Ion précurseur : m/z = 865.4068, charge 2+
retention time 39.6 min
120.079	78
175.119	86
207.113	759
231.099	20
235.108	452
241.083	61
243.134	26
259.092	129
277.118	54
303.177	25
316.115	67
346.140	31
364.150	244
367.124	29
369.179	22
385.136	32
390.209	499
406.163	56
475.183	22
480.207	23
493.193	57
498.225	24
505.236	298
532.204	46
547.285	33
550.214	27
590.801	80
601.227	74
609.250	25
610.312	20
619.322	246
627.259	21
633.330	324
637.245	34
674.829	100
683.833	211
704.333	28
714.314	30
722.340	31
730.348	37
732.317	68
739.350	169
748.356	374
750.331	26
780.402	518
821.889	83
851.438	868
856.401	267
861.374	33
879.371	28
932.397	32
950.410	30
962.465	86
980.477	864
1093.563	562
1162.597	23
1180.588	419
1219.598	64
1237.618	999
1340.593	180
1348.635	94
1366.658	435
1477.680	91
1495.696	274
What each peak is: 120.079 (immonium F); 175.119 (y1); 207.113 (a2); 231.099 (EE-CO internal); 235.108 (b2); 241.083 (EE-H2O internal); 243.134 (LE internal); 259.092 (EE internal); 277.118 (FE internal); 303.177 (y2); 316.115 (EEG internal); 346.140 (b3-H2O); 364.150 (b3); 390.209 (y3); 406.163 (FEE internal); 475.183 (b4-H2O); 493.193 (b4); 505.236 (y4); 532.204 (b5-H2O); 547.285 (y9²⁺); 550.214 (b5); 590.801 (y10²⁺); 609.250 (a6); 610.312 (y11-H2O²⁺); 633.330 (y5); 637.245 (b6); 674.829 (y12-H2O²⁺); 683.833 (y12²⁺); 714.314 (b13²⁺); 722.340 (a7); 732.317 (b7-H2O); 739.350 (y13-H2O²⁺); 748.356 (y13²⁺); 750.331 (b7); 780.402 (y6); 821.889 (y14²⁺); 851.438 (y7); 856.401 (parent-H2O²⁺); 879.371 (b8); 932.397 (b9-H2O); 950.410 (b9); 962.465 (y8-H2O); 980.477 (y8); 1093.563 (y9); 1180.588 (y10); 1219.598 (y11-H2O); 1237.618 (y11); 1340.593 (b12); 1366.658 (y12); 1477.680 (y13-H2O); 1495.696 (y13)
Leading candidate: SFEEGSLEAFKDSQR - confident
Modifications: none | Elemental formula: C74H112N20O28 | Calculated mass: 1728.7955 Da | Precursor error: +2.1 ppm | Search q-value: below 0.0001 | Organism: Sordaria macrospora | Precursor neutral mass: 1728.799 Da

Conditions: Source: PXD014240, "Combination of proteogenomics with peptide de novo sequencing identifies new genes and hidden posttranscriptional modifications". organism=Sordaria macrospora. Experimental condition: strain: R19027 (wild type); genotype: wild type; genome: PRJNA391581; material: mycelium; time: 7 days; medium: BMM liquid medium; method: trypsin digestion, pH 8. Digestion was done with trypsin.